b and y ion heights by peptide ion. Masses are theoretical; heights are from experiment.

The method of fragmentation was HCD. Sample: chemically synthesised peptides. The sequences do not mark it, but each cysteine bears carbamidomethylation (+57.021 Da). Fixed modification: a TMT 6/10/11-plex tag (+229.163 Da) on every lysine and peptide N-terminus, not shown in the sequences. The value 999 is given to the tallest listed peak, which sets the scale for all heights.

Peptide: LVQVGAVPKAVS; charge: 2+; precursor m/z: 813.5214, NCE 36
343.254 / 619 = b(1)
442.323 / 440 = b(2)
570.381 / 490 = b(3)
633.413 / 30 = y(4)
669.450 / 240 = b(4)
675.947 / 200 = b(9) 2+
711.466 / 230 = b(10) 2+
726.471 / 140 = b(5)
730.466 / 999 = y(5)
761.000 / 160 = b(11) 2+
797.508 / 330 = b(6)
829.534 / 90 = y(6)
896.577 / 320 = b(7)
900.572 / 40 = y(7)
957.593 / 190 = y(8)
1056.661 / 90 = y(9)
1184.720 / 40 = y(10)
1283.788 / 40 = y(11)

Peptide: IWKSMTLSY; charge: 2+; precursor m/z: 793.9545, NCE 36
182.081 / 60 = y(1)
269.113 / 90 = y(2)
343.254 / 300 = b(1)
487.315 / 230 = b(4) 2+
529.334 / 120 = b(2)
552.836 / 500 = b(5) 2+
603.359 / 999 = b(6) 2+
659.901 / 450 = b(7) 2+
703.418 / 320 = b(8) 2+
886.591 / 60 = b(3)
973.624 / 40 = b(4)
1058.575 / 120 = y(7)
1104.664 / 50 = b(5)
1205.712 / 60 = b(6)
1244.655 / 260 = y(8)
1318.796 / 10 = b(7)

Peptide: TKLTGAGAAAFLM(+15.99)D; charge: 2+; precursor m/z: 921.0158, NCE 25
281.080 / 500 = y(2)
331.218 / 20 = b(1)
394.164 / 370 = y(3)
541.233 / 170 = y(4)
544.347 / 20 = b(7) 2+
579.866 / 110 = b(8) 2+
612.270 / 80 = y(5)
615.385 / 280 = b(9) 2+
650.903 / 759 = b(10) 2+
683.307 / 40 = y(6)
688.476 / 30 = b(2)
724.437 / 999 = b(11) 2+
780.979 / 779 = b(12) 2+
801.560 / 40 = b(3)
811.365 / 30 = y(8)
854.497 / 390 = b(13) 2+
902.608 / 50 = b(4)
939.424 / 20 = y(10)
959.629 / 10 = b(5)
1030.666 / 50 = b(6)
1087.688 / 20 = b(7)
1158.725 / 60 = b(8)
1229.762 / 90 = b(9)
1300.799 / 120 = b(10)
1447.867 / 90 = b(11)
1560.951 / 40 = b(12)

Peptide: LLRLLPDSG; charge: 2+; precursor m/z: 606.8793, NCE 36
163.071 / 40 = y(2)
278.098 / 20 = y(3)
343.254 / 80 = b(1)
363.265 / 50 = b(4) 2+
375.151 / 250 = y(4)
419.807 / 140 = b(5) 2+
456.338 / 30 = b(2)
468.334 / 40 = b(6) 2+
488.235 / 20 = y(5)
525.847 / 999 = b(7) 2+
569.363 / 60 = b(8) 2+
612.439 / 30 = b(3)
725.523 / 20 = b(4)
757.420 / 10 = y(7)
838.608 / 60 = b(5)
870.504 / 40 = y(8)
1050.687 / 10 = b(7)

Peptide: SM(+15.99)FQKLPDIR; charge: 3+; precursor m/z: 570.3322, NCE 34
175.119 / 70 = y(1)
288.203 / 999 = y(2)
317.202 / 20 = b(1)
548.815 / 30 = b(5) 2+
605.357 / 40 = b(6) 2+
711.397 / 330 = b(8) 2+

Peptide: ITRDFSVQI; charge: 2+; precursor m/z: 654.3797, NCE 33
132.102 / 40 = y(1)
260.160 / 170 = y(2)
343.254 / 100 = b(1)
358.219 / 340 = b(4) 2+
359.229 / 40 = y(3)
431.753 / 40 = b(5) 2+
444.302 / 20 = b(2)
475.269 / 130 = b(6) 2+
524.803 / 240 = b(7) 2+
588.832 / 999 = b(8) 2+
593.329 / 30 = y(5)
600.403 / 10 = b(3)
715.430 / 60 = b(4)
862.498 / 10 = b(5)
949.530 / 40 = b(6)
965.505 / 60 = y(8)
1048.599 / 100 = b(7)
1176.657 / 10 = b(8)

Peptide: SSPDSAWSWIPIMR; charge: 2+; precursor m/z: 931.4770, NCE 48
175.119 / 999 = y(1)
306.159 / 210 = y(2)
317.202 / 919 = b(1)
404.234 / 599 = b(2)
419.243 / 50 = y(3)
516.296 / 639 = y(4)
616.314 / 659 = b(4)
629.380 / 100 = y(5)
703.346 / 340 = b(5)
773.380 / 30 = y(13) 2+
774.383 / 450 = b(6)
815.460 / 50 = y(6)
902.492 / 70 = y(7)
960.462 / 120 = b(7)
1047.495 / 120 = b(8)
1088.571 / 30 = y(8)
1159.608 / 30 = y(9)
1246.640 / 90 = y(10)
1458.720 / 20 = y(12)

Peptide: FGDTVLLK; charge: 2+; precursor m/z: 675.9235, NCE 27
376.276 / 350 = y(1)
377.239 / 200 = b(1)
434.260 / 60 = b(2)
489.360 / 180 = y(2)
549.287 / 999 = b(3)
602.444 / 210 = y(3)
650.335 / 80 = b(4)
701.512 / 110 = y(4)
749.403 / 170 = b(5)
802.560 / 679 = y(5)
862.487 / 130 = b(6)
917.587 / 20 = y(6)
974.608 / 110 = y(7)
975.571 / 160 = b(7)

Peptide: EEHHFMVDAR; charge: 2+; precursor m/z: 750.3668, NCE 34
175.119 / 110 = y(1)
246.156 / 999 = y(2)
359.213 / 80 = b(1)
361.183 / 30 = y(3)
455.224 / 120 = b(5) 2+
460.251 / 40 = y(4)
488.255 / 120 = b(2)
520.745 / 70 = b(6) 2+
570.279 / 50 = b(7) 2+
591.292 / 50 = y(5)
625.314 / 160 = b(3)
627.792 / 80 = b(8) 2+
663.311 / 40 = b(9) 2+
738.360 / 80 = y(6)
762.373 / 120 = b(4)
875.419 / 110 = y(7)
909.442 / 80 = b(5)
1012.478 / 90 = y(8)
1141.521 / 70 = y(9)
1254.578 / 370 = b(8)